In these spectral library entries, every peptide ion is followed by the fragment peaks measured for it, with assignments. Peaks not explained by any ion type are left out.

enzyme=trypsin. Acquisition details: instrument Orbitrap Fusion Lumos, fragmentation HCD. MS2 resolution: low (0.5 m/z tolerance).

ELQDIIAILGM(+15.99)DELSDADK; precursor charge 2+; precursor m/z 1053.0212
mz: 244.07, int: 2793 "y2-H2O"
mz: 353.18, int: 3062 "b3-H2O"
mz: 468.29, int: 7080 "b4-H2O"
mz: 486.24, int: 9321 "b4"
mz: 535.21, int: 3079 "y5"
mz: 571.35, int: 2788 "a5"
mz: 581.35, int: 3696 "b5-H2O"
mz: 599.28, int: 4932 "b5"
mz: 648.39, int: 3657 "y6"
mz: 694.36, int: 2854 "b6-H2O"
mz: 712.42, int: 2037 "b6"
mz: 766.40, int: 2573 "b7-NH3"
mz: 777.34, int: 3271 "y7"
mz: 783.32, int: 5225 "b7"
mz: 784.48, int: 3318 "b7 isotope"
mz: 892.45, int: 2649 "y8"
mz: 896.68, int: 2159 "b8"
mz: 1039.31, int: 2385 "y9"
mz: 1096.51, int: 10000 "y10"
mz: 1097.46, int: 4585 "y10 isotope"
mz: 1209.58, int: 7505 "y11"
mz: 1210.59, int: 5620 "y11 isotope"
mz: 1322.60, int: 3328 "y12"
mz: 1323.77, int: 2822 "y12 isotope"
mz: 1393.65, int: 6055 "y13"
mz: 1394.60, int: 4202 "y13 isotope"
mz: 1506.76, int: 4507 "y14"
mz: 1507.87, int: 3538 "y14 isotope"
Probability: 99%